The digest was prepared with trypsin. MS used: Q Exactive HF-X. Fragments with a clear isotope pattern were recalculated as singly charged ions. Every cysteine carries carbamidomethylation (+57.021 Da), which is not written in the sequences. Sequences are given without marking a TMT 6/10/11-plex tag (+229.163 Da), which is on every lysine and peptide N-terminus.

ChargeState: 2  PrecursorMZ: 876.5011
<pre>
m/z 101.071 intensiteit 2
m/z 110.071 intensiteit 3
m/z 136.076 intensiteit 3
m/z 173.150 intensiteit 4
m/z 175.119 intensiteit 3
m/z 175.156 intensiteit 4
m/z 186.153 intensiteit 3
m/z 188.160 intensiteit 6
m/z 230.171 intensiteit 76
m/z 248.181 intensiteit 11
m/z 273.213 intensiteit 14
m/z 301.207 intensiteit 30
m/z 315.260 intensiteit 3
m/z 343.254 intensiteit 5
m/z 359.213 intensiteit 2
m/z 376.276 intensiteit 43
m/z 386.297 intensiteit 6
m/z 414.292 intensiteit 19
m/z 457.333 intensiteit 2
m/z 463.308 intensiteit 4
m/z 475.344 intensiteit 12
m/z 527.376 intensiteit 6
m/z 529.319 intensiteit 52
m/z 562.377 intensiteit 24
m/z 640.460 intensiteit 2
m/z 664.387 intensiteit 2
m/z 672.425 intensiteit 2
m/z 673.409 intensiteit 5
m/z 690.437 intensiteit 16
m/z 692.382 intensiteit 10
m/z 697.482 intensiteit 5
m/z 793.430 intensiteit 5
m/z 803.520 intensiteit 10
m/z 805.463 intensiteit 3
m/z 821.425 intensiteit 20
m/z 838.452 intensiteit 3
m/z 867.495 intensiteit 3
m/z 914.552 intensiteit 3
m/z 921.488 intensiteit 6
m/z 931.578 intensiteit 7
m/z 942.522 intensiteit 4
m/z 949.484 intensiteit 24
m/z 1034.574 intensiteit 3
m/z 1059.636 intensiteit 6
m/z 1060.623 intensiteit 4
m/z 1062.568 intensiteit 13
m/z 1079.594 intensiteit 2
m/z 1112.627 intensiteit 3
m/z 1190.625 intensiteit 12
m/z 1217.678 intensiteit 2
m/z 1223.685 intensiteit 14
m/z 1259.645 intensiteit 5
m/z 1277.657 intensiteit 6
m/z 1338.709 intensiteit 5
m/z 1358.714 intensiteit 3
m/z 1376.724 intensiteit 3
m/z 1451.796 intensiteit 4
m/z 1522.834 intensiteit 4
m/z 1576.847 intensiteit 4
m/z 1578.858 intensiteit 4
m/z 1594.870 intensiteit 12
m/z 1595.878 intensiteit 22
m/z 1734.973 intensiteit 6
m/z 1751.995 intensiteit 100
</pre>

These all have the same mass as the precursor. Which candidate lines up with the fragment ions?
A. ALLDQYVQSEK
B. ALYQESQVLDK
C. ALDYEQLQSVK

C fits best. b and y ions matched to peaks: 7 for A, 7 for B and 20 for C.

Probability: 99%
What each peak is: {"y1": 376.276, "y2": 475.344, "y3": 562.377, "y4": 690.437, "y5": 803.520, "y6": 931.578, "y7": 1060.623, "y8": 1223.685, "y9": 1338.709, "y10": 1451.796, "b1": 301.207, "b2": 414.292, "b3": 529.319, "b4": 692.382, "b5": 821.425, "b6": 949.484, "b7": 1062.568, "b8": 1190.625, "b9": 1277.657, "b10": 1376.724, "y2-H2O": 457.333, "y4-H2O": 672.425, "y4-NH3": 673.409, "y6-NH3": 914.552, "b9-H2O": 1259.645, "b10-H2O": 1358.714, "a1": 273.213, "a2": 386.297, "a4": 664.387, "a5": 793.430, "a6": 921.488, "a7": 1034.574, "precursor-H2O(2+)": 867.495, "precursor": 1751.995, "Q immonium": 101.071, "Y immonium": 136.076, "whole tag": 230.171}